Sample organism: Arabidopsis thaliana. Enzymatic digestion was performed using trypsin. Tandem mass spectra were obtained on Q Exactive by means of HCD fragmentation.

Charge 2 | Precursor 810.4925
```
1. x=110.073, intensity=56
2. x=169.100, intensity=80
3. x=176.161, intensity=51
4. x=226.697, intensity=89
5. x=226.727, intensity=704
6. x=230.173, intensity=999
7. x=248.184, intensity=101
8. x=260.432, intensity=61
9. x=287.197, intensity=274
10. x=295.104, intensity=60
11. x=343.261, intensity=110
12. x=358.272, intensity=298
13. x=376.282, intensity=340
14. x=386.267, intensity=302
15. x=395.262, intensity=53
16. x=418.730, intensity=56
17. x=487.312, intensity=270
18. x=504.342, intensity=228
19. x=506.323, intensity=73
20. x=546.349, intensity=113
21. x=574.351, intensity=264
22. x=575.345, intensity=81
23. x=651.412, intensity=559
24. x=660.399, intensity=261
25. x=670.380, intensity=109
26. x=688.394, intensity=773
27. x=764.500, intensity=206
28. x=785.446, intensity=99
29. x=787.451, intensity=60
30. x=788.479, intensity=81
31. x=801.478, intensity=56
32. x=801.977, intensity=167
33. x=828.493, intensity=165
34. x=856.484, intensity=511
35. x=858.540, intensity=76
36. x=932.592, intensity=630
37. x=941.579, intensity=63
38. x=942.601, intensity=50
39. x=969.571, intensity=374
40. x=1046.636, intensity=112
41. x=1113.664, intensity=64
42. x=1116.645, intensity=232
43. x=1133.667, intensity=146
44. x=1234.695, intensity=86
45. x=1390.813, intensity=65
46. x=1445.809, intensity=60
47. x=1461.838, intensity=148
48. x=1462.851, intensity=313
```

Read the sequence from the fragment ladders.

For the precursor at m/z 810.4925 in charge state 2+, the neutral mass is 1618.970 Da.

Start at 19.018 (water plus a proton) and follow the y series from the C-terminus:
y1 376.282: +357.264 = K(+229.16)
y2 504.342: +128.060 = Q
y3 651.412: +147.070 = F
y4 764.500: +113.088 = L/I
y6 932.592: +168.092 = a gap that fits A + P (order open)
y7 1046.636: +114.044 = N
y8 1133.667: +87.031 = S
Delta (MH+ - last y): 486.31 = a gap that fits R + T, after taking off the terminal +229.16 (order open)

Stepping through the b ions from the N-terminus, beginning from a proton (1.007):
b1 287.197: +286.190 = G with the terminal +229.16
b2 386.267: +99.070 = V
b3 487.312: +101.045 = T
b4 574.351: +87.039 = S
b5 688.394: +114.043 = N
b6 785.446: +97.052 = P
b7 856.484: +71.038 = A
b8 969.571: +113.087 = L/I
b9 1116.645: +147.074 = F
From the last b ion to the whole peptide (MH+ - H2O): 485.32 = a gap that fits K(+229.16) + Q (order open)

The sequence assigned to this spectrum is (tmt)-GVTSNPAIFQK(tmt), and its computed mass is 1618.945 Da. Caveat: nothing in these steps tells L from I.

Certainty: 99%
Peak annotations: 169.100: int(PA); 230.173: whole tag; 287.197: b1; 358.272: a2; 376.282: y1; 386.267: b2; 487.312: b3; 504.342: y2; 546.349: a4; 574.351: b4; 575.345: b4 isotope; 651.412: y3; 660.399: a5; 670.380: b5-H2O; 688.394: b5; 764.500: y4; 785.446: b6; 801.977: prec-NH3^2+; 828.493: a7; 856.484: b7; 932.592: y6; 941.579: a8; 969.571: b8; 1046.636: y7; 1116.645: b9; 1133.667: y8